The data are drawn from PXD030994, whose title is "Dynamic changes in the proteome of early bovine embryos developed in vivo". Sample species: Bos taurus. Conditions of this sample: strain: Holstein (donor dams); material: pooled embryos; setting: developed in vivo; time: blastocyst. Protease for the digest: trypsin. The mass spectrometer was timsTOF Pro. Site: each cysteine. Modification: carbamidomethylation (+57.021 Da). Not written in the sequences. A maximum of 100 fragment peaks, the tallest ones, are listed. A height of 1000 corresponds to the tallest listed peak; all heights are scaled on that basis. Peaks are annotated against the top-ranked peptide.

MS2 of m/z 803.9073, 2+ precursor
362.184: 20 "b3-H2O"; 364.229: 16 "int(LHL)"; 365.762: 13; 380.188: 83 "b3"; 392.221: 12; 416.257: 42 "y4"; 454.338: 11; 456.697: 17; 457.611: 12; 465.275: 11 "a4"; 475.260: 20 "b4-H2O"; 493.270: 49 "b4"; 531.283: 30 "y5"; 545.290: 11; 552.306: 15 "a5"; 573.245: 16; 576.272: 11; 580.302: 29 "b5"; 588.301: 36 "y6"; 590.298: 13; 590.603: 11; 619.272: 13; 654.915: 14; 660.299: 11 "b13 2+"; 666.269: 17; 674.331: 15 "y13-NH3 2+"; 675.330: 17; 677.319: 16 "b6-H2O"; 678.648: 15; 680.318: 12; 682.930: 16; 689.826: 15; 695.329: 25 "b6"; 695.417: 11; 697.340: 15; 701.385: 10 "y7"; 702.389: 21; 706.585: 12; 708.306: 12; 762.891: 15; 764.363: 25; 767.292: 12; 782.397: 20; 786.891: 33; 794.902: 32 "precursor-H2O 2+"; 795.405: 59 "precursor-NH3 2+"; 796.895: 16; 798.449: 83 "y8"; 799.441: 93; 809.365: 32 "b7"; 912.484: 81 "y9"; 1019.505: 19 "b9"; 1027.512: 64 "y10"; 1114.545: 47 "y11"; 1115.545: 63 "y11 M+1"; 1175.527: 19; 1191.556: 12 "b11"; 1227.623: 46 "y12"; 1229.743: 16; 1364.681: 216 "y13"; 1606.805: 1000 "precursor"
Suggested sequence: ELHLSDNPLGDAGLR - 99%
PTMs: none; Chemical formula: C68H111N21O24; Share of listed intensity explained: 79%; Cleavages seen: 11 of 14; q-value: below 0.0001; Precursor neutral mass: 1605.800 Da; Residues the ladder does not order: E1-L2, A12-G13, L14-R15